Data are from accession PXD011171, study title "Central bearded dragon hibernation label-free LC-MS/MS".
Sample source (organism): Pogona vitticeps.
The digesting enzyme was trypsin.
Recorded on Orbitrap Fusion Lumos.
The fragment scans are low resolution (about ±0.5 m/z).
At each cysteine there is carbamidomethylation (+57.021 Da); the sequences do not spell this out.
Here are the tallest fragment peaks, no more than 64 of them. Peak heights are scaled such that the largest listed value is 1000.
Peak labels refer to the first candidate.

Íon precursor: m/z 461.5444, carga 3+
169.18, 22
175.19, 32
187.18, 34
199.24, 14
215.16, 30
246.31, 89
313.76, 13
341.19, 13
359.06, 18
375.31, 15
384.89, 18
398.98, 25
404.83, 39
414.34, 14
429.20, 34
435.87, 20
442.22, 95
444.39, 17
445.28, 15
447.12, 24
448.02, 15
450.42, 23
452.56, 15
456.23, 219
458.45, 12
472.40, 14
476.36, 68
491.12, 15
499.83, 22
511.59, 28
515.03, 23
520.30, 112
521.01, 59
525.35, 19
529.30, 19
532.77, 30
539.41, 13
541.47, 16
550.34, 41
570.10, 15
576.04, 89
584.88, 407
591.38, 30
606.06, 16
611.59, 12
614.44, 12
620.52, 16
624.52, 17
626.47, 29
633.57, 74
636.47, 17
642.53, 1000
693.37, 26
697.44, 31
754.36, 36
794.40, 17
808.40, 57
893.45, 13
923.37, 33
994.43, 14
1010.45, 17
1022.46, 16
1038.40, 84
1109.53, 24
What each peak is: {"y1+": 175.19, "y2+": 246.31, "y4+": 476.36, "y5+": 591.38, "y6+": 754.36, "y8++": 520.30, "y9++": 584.88, "y10++": 642.53, "b2+": 215.16, "y9-H2O++": 576.04, "a2+": 187.18}
Proposed peptides:
#1 VDEERYDTEAR: 99%
Error: +0.3 ppm
Protein: Troponin I, cardiac muscle (TNNI3, A0ABM5EI20)
Position in protein: 141-151
Protein's organism: Pogona vitticeps
Stretches of unproven order: E4-R5, T8-E9